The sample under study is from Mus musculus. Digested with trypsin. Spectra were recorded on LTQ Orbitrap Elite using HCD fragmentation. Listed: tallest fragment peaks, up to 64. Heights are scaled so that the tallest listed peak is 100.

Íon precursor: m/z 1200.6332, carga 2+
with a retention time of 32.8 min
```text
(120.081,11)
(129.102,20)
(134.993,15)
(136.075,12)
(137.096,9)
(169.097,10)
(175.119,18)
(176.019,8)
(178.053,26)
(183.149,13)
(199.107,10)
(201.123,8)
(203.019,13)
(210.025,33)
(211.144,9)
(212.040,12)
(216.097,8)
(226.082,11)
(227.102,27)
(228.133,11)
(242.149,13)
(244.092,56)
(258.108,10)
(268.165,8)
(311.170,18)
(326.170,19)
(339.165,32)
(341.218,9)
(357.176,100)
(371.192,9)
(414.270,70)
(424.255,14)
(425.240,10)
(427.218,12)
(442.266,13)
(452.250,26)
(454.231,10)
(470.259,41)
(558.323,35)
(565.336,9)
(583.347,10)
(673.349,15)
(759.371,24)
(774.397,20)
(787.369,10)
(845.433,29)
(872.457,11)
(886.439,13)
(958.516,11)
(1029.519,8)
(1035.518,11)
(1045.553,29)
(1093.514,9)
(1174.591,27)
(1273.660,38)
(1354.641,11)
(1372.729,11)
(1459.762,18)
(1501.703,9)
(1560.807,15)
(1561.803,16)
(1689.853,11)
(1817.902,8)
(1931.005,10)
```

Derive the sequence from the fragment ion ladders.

Charge 2+ and m/z 1200.6332 put the neutral mass of the precursor at 2399.252 Da.

With water plus a proton (19.018) as the starting point, the y ladder from the C-terminus reads:
y? 414.270: +395.252 = unidentified residues
y? 558.323: +144.053 = possibly G + S
y? 673.349: +115.026 = D
y? 774.397: +101.048 = T
y? 845.433: +71.036 = A
y? 958.516: +113.083 = L/I
y? 1045.553: +87.037 = S
y? 1174.591: +129.038 = E
y? 1273.660: +99.069 = V
y? 1372.729: +99.069 = V
y? 1459.762: +87.033 = S
y? 1560.807: +101.045 = T
y? 1689.853: +129.046 = E
y? 1817.902: +128.049 = Q
y? 1931.005: +113.103 = L/I
Delta mass, final y ion to intact peptide (MH+): 469.25 = unidentified residues

The b ladder begins at 1.007 (a proton) and is read from the N-terminus:
b2 244.092: +243.085 = possibly D + Q, or E + N, or G + W
b3 357.176: +113.084 = L/I
b4 470.259: +113.083 = L/I
b5 583.347: +113.088 = L/I

Putting the steps together: [243.085 Da]LLLQETSVVESLATD[144.053 Da][395.252 Da]. This is not a full sequence. Mass does not tell L from I, so L stands for either.

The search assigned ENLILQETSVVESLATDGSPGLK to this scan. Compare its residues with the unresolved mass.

EN accounts for the 243.085 gap (calc. 243.086).
GS accounts for the 144.053 gap (calc. 144.053).
PGLK accounts for the 395.252 gap (calc. 395.253).
Its calculated mass is 2399.243 Da, and the precursor gives 2399.252.

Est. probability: 99%
Peak annotations: y4 414.270, y6 558.323, y7 673.349, y8 774.397, y9 845.433, y10 958.516, y11 1045.553, y12 1174.591, y13 1273.660, y14 1372.729, y15 1459.762, y16 1560.807, y17 1689.853, y18 1817.902, y19 1931.005, b2 244.092, b3 357.176, b4 470.259, b5 583.347, y1-H2O 129.102, b2-H2O 226.082, b3-H2O 339.165, b4-H2O 452.250, b5-H2O 565.336, a2 216.097, a4 442.266, int. SL 201.123, int. NL 228.133, int. LQ 242.149, int. QE 258.108, int. PGL 268.165, int. NLI 341.218, int. LQE 371.192, y16 iso1 1561.803